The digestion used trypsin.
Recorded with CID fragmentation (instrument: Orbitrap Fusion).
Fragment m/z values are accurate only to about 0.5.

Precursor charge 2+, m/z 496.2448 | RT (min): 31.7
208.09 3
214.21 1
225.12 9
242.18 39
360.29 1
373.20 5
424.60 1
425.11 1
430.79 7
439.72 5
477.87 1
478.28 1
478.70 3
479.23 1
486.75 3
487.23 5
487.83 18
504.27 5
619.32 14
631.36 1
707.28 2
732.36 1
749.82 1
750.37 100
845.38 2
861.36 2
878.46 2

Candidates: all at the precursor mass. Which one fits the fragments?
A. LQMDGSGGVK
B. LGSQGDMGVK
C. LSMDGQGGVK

LQMDGSGGVK, candidate A. Matched b and y ions: 10 for A, 3 for B and 6 for C.

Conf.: almost certain
What each peak is: 214.21 = a2, 225.12 = b2-NH3, 242.18 = b2, 373.20 = b3, 430.79 = y9-H2O²⁺, 439.72 = y9²⁺, 504.27 = y6, 619.32 = y7, 732.36 = y8-H2O, 750.37 = y8, 845.38 = b9, 861.36 = y9-NH3